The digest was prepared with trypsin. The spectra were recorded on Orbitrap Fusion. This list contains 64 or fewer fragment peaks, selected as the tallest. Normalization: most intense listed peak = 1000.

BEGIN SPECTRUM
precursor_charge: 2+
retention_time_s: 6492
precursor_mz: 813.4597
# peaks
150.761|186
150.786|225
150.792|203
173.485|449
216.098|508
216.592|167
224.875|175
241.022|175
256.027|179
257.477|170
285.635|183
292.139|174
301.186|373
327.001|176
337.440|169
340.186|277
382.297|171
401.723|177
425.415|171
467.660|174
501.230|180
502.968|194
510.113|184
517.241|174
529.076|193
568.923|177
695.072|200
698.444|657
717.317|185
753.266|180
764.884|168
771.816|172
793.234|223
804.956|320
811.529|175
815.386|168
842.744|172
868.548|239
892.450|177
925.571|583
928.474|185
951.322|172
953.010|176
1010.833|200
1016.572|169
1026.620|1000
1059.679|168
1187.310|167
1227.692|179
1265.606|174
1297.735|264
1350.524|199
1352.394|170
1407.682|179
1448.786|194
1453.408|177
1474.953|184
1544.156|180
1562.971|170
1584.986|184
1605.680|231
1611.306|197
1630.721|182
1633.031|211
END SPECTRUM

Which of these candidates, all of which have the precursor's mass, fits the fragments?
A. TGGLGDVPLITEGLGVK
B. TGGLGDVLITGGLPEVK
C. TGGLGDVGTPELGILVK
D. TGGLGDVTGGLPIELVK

Select D (TGGLGDVTGGLPIELVK).

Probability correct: 99%
What each peak is:
- 216.10: b3
- 340.19: int. PIE
- 501.23: b6
- 698.44: y6
- 811.53: y7
- 815.39: b10
- 868.55: y8
- 925.57: y9
- 928.47: b11
- 1026.62: y10
- 1297.74: y13